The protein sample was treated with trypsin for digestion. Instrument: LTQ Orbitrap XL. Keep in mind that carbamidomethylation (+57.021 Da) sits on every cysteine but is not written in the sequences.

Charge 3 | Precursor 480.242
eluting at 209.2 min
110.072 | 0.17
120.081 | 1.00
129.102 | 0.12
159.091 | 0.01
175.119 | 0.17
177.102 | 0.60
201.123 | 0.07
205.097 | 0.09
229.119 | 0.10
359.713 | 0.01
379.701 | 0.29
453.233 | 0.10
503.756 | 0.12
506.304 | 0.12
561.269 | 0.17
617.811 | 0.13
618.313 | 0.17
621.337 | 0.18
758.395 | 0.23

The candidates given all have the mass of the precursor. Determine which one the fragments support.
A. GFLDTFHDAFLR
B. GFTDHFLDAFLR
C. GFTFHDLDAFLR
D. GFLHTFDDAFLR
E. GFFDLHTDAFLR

A, sequence GFLDTFHDAFLR. A count of matched b and y ions gives 10 for A, 5 for B, 5 for C, 6 for D and 5 for E.

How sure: near certain, 99%
Annotated peaks:
110.072  imm(H)
120.081  imm(F)
175.119  y1
177.102  a2
201.123  internal LD-CO
205.097  b2
229.119  internal LD
379.701  y6 2+
453.233  y7 2+
503.756  y8 2+
506.304  y4
561.269  y9 2+
617.811  y10 2+
618.313  y10 2+ iso1
621.337  y5
758.395  y6